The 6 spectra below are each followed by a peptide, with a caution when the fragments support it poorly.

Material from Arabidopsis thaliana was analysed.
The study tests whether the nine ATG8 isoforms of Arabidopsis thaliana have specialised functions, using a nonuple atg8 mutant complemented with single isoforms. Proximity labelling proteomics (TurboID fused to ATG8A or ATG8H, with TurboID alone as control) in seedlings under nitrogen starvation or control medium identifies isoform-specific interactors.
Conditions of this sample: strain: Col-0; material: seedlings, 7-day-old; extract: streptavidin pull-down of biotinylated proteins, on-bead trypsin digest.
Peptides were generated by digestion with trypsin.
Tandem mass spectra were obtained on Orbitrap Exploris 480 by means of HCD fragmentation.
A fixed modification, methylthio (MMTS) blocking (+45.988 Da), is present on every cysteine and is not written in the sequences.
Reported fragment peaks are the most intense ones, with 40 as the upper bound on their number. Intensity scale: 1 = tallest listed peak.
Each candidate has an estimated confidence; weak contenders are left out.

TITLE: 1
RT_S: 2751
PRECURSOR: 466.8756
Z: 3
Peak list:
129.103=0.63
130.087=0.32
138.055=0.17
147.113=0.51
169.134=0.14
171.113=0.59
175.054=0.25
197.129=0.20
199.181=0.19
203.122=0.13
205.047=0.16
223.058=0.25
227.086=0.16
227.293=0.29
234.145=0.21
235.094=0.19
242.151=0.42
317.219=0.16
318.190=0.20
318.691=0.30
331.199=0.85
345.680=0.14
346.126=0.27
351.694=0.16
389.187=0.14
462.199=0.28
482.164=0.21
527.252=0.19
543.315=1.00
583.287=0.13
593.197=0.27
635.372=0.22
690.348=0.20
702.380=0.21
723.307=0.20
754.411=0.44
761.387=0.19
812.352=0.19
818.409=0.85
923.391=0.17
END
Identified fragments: 147.11 y1 | 234.15 y2 | 331.20 y3 | 583.29 y5 | 812.35 y7 | 527.25 y9++ | 346.13 b3 | 129.10 y1-H2O | 130.09 y1-NH3 | 923.39 y8-NH3 | 462.20 y8-NH3++ | 205.05 a2 | 482.16 int NDHD
Best hit: T[Dehydrated]CLLQNDHDPSK
Posterior probability: 85%
Close rivals: other (15%)
Bond coverage: 6 of 11

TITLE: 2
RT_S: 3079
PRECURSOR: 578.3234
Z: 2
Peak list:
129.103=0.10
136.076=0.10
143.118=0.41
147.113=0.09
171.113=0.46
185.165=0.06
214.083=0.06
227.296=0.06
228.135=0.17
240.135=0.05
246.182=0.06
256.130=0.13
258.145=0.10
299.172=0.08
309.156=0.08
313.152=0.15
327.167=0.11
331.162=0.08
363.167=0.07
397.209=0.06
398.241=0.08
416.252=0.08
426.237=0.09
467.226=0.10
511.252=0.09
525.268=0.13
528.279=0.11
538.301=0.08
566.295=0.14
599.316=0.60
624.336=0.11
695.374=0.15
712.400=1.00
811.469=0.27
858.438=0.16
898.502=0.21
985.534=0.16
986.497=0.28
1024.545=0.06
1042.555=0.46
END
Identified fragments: 147.11 y1 | 246.18 y2 | 528.28 y4 | 599.32 y5 | 712.40 y6 | 811.47 y7 | 898.50 y8 | 985.53 y9 | 1042.56 y10 | 171.11 b2 | 258.15 b3 | 129.10 y1-H2O | 511.25 y4-NH3 | 695.37 y6-NH3 | 1024.55 y10-H2O | 240.14 b3-H2O | 327.17 b4-H2O | 426.24 b5-H2O | 143.12 a2 | 331.16 int GSSV | 467.23 int IAH[Oxidation]E
Best hit: IGSSVIAH[Oxidation]EVK
Posterior probability: 75%
Close rivals: other (25%)

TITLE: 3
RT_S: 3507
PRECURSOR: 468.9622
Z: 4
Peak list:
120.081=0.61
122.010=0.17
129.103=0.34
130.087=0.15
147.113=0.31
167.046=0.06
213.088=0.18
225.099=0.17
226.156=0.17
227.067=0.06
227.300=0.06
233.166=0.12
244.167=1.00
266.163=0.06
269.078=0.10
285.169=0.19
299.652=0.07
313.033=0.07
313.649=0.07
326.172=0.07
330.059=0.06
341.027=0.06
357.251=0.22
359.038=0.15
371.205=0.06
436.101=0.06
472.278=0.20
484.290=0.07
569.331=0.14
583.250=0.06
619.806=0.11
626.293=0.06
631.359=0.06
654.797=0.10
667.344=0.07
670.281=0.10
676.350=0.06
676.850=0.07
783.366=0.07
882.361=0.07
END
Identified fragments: nothing assigned
Best hit: unidentified

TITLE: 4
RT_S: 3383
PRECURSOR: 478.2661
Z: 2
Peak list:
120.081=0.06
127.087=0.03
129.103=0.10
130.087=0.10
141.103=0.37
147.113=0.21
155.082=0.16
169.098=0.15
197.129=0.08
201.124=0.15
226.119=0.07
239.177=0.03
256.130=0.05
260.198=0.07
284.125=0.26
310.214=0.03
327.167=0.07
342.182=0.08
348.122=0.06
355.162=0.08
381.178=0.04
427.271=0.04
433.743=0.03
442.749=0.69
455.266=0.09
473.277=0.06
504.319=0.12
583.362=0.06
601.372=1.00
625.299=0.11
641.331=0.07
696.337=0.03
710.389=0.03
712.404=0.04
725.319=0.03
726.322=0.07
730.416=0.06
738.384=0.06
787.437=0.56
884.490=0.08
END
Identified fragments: 147.11 y1 | 260.20 y2 | 504.32 y4 | 601.37 y5 | 730.42 y6 | 787.44 y7 | 884.49 y8 | 442.75 y8++ | 169.10 b2 | 226.12 b3 | 355.16 b4 | 696.34 b7 | 129.10 y1-H2O | 130.09 y1-NH3 | 712.40 y6-H2O | 433.74 y8-H2O++ | 141.10 a2 | 327.17 a4 | 127.09 int PG-CO | 155.08 int PG | 284.13 int PGE | 342.18 int PPF | 381.18 int PGEP | 455.27 int PPFI | 625.30 int PGEPPF | 120.08 imm F
Best hit: APGEPPFIK
Posterior probability: 99%
Bond coverage: 7 of 8
Cleavage: one end was not made by the enzyme

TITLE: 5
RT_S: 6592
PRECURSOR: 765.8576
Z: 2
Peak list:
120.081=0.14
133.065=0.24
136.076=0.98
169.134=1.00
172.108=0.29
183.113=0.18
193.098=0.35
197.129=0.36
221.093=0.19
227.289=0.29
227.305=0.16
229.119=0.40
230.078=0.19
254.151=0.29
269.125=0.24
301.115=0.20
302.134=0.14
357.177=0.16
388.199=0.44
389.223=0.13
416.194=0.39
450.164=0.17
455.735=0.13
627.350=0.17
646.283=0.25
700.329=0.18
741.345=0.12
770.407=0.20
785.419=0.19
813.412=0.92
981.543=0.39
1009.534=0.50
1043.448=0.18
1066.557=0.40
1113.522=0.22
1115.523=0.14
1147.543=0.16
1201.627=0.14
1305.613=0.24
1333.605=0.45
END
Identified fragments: 770.41 y8 | 1115.52 y11 | 269.13 b4 | 416.19 b5 | 1043.45 b12 | 229.12 y2-H2O | 357.18 y3-H2O | 388.20 a5 | 120.08 imm F
Best hit: GGPGFPVCPAGGIQEV
Posterior probability: 90%
Bond coverage: 4 of 15
Cleavage: one end was not made by the enzyme

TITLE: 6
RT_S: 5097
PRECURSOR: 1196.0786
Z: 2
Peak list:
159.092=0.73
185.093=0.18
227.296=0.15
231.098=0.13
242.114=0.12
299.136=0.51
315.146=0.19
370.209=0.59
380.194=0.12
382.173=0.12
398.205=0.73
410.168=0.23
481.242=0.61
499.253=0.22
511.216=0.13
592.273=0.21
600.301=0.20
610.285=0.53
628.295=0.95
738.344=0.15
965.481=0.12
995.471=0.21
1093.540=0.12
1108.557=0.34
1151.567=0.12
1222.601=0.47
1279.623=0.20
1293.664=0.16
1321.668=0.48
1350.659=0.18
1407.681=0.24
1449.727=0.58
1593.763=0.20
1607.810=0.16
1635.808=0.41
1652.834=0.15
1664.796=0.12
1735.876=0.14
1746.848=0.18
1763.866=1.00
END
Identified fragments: 610.29 y6 | 995.47 b12 | 1108.56 b13 | 592.27 y6-H2O | 1151.57 y25-H2O++ | 1763.87 b20-H2O
Best hit: AVGGGGSGFFASLASSISN[Deamidated]LGSAM[Oxidation]TK
Posterior probability: 55%
Close rivals: other (45%)